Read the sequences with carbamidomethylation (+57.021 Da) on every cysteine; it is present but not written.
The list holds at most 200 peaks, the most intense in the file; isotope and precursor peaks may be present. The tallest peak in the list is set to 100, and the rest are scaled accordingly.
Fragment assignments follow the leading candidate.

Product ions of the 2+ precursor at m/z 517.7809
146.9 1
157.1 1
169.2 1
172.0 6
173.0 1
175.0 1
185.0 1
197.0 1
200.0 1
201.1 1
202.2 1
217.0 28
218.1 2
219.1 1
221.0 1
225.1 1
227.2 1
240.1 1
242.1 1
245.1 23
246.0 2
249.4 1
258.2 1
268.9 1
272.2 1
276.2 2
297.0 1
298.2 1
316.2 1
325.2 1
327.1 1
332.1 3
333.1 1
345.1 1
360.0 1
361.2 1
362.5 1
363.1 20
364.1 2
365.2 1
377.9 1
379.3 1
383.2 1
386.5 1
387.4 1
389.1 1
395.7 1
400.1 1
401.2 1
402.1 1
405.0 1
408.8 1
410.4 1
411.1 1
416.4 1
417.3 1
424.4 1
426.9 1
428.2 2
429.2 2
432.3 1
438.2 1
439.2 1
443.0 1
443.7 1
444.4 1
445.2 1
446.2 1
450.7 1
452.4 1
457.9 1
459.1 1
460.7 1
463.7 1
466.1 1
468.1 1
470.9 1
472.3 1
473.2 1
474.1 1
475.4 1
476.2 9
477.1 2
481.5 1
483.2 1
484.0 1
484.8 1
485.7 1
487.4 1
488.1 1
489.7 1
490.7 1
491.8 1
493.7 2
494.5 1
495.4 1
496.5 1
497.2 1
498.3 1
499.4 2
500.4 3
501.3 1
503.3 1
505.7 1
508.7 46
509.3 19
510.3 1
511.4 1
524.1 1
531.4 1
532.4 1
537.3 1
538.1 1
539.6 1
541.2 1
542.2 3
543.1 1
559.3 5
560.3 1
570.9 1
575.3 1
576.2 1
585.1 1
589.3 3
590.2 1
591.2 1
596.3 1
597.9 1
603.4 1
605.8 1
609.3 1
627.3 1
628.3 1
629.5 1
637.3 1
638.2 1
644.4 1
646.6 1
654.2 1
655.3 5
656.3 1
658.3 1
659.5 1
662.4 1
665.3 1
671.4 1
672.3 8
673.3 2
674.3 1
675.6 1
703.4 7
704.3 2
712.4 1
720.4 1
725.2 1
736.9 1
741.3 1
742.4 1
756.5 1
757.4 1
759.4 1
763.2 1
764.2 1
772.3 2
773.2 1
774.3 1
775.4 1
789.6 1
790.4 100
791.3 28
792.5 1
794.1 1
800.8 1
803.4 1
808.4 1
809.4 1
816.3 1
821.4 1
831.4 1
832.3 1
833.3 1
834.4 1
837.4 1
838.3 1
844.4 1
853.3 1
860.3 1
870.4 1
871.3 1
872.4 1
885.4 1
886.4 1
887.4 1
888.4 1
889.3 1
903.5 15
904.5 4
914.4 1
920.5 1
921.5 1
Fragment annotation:
y3 +SEK 363.1
y4 +I 476.2
y5 +L 589.3
y6 +N 703.4
y7 +S 790.4
y8 +L 903.5
b2 +ML 245.1
b3 +S 332.1
b5 +NL 559.3
b6 +I 672.3
b5-NH3 542.2
b6-NH3 655.3
a2 217.0
p-H2O 2+ 508.7
y3 M+1 364.1
y4 M+1 477.1
b5-NH3 M+1 543.1
b5 M+1 560.3
y5 M+1 590.2
b6-NH3 M+1 656.3
b6 M+1 673.3
y6 M+1 704.3
y7 M+1 791.3
y8 M+1 904.5
Interpretation: MLSNLISEK
How sure: uncertain
Next best: MLSNILSEK (uncertain)
Observed mass: 1033.547 Da

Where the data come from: Experimental condition: run type: standard; material: synthetic tryptic peptide pool. Instrument: Orbitrap Fusion ETD, CID. MS2 resolution: low (0.5 m/z tolerance). Material: synthetic peptides.